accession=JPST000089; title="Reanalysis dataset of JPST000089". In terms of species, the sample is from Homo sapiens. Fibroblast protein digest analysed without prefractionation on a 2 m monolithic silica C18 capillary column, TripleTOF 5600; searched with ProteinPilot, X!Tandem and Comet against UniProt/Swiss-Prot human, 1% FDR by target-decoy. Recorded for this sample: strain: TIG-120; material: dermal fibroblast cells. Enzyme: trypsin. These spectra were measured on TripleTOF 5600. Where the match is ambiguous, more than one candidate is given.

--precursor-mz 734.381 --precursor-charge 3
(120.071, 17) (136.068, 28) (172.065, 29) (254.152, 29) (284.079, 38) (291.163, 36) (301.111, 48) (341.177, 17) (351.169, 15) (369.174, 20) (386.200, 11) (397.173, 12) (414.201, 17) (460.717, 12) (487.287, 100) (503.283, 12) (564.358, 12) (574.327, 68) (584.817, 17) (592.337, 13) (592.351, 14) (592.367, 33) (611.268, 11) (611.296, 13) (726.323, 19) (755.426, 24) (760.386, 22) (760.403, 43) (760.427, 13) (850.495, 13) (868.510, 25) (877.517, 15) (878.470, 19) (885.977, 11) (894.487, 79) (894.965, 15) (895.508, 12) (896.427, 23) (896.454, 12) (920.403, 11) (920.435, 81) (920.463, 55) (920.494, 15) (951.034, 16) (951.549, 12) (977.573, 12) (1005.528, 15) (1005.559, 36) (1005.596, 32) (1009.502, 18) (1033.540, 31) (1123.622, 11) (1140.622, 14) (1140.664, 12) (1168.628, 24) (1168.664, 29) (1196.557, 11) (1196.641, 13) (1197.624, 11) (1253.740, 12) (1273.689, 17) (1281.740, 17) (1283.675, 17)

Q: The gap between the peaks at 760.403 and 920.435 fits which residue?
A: Here the gap is 160.032, a match for cysteine (C) with carbamidomethylation with its residue mass of 160.031.

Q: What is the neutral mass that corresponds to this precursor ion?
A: Using (m/z − 1.00728) × 3, the mass is 2200.121 Da.

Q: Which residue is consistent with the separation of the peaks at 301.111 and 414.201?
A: The two peaks differ by 113.090; this matches leucine or isoleucine (L/I), residue mass 113.084.

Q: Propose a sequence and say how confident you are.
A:
1) GNELPRPIQYLC[Carbamidomethyl]WSPVGSK, 0.98

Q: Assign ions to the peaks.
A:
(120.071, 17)[?] (136.068, 28)[?] (172.065, 29)[?] (254.152, 29)[int PVG] (284.079, 38)[?] (291.163, 36)[y3] (301.111, 48)[b3] (341.177, 17)[?] (351.169, 15)[?] (369.174, 20)[?] (386.200, 11)[?] (397.173, 12)[b4-NH3] (414.201, 17)[b4] (460.717, 12)[y8++] (487.287, 100)[y5] (503.283, 12)[b9++] (564.358, 12)[?] (574.327, 68)[y6] (584.817, 17)[b10++] (592.337, 13)[?] (592.351, 14)[?] (592.367, 33)[?] (611.268, 11)[?] (611.296, 13)[?] (726.323, 19)[?] (755.426, 24)[int PRPIQY] (760.386, 22)[?] (760.403, 43)[y7] (760.427, 13)[?] (850.495, 13)[?] (868.510, 25)[?] (877.517, 15)[?] (878.470, 19)[?] (885.977, 11)[?] (894.487, 79)[y15++] (894.965, 15)[?] (895.508, 12)[?] (896.427, 23)[?] (896.454, 12)[?] (920.403, 11)[?] (920.435, 81)[y8] (920.463, 55)[?] (920.494, 15)[?] (951.034, 16)[?] (951.549, 12)[?] (977.573, 12)[?] (1005.528, 15)[?] (1005.559, 36)[b9] (1005.596, 32)[?] (1009.502, 18)[?] (1033.540, 31)[y9] (1123.622, 11)[?] (1140.622, 14)[a10] (1140.664, 12)[?] (1168.628, 24)[b10] (1168.664, 29)[?] (1196.557, 11)[y10] (1196.641, 13)[?] (1197.624, 11)[?] (1253.740, 12)[?] (1273.689, 17)[?] (1281.740, 17)[?] (1283.675, 17)[?]

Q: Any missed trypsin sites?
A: No missed cleavages.

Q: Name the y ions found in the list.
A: y3, y5, y6, y7, y8, y9, y10 and y15.

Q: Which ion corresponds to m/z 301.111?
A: The ion b3 accounts for m/z 301.111: the first 3 residues (GNE), charge 1+.